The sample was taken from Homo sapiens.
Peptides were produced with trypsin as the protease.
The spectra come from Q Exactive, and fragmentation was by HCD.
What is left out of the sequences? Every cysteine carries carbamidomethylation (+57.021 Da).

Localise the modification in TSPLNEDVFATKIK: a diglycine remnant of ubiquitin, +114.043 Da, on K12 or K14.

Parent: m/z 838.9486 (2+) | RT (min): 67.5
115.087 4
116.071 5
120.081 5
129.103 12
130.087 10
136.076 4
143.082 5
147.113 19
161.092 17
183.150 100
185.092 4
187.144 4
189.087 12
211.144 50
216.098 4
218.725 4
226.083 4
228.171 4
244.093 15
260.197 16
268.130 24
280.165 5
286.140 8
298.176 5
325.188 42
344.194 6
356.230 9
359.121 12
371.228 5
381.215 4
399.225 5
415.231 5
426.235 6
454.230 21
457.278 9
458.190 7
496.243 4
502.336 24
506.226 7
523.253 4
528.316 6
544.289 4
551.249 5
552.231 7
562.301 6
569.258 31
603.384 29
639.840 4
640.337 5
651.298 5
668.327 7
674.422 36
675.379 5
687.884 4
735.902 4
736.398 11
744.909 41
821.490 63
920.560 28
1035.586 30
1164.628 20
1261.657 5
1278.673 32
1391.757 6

y1 at 147.113 and y2 at 260.197: consistent with K12, not with K14. The site of modification is K12; the peptide is TSPLNEDVFATK(gg)IK.

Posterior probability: 0.99
Peak identities: 183.15 [internal PL-28]; 821.49 [y6]; 211.14 [internal PL]; 325.19 [internal PLN]; 744.91 [y12^2]; 674.42 [y5]; 1278.67 [y10]; 569.26 [internal PLNED]; 1035.59 [y8]; 603.38 [y4]; 920.56 [y7]; 502.34 [y3]; 268.13 [b3-18]; 454.23 [internal PLNE]; 1164.63 [y9]; 147.11 [y1]; 161.09 [a2]; 260.20 [y2]; 244.09 [internal NE]; 189.09 [b2]; 359.12 [internal NED]; 129.10 [y1-18]; 736.40 [y12-17^2]; 130.09 [y1-17]; 356.23 [internal K(gg)I]; 457.28 [internal TK(gg)I]; 286.14 [b3]; 458.19 [internal NEDV]; 668.33 [internal PLNEDV]; 528.32 [internal ATK(gg)I]; 1391.76 [y11]; 562.30 [internal FATK(gg)]; 344.19 [internal TK(gg)]; 120.08 [imm. F]; 415.23 [internal ATK(gg)]; 640.34 [y10^2 M+1]; 399.23 [b4]; 1261.66 [y10-17]; 371.23 [a4]; 280.17 [internal SPL-18]; 298.18 [internal SPL]; 185.09 [internal SP]; 226.08 [internal NE-18]; 216.10 [internal NE-28]; 381.22 [b4-18]; 735.90 [y12-18^2]; 639.84 [y10^2]; 496.24 [b5-17]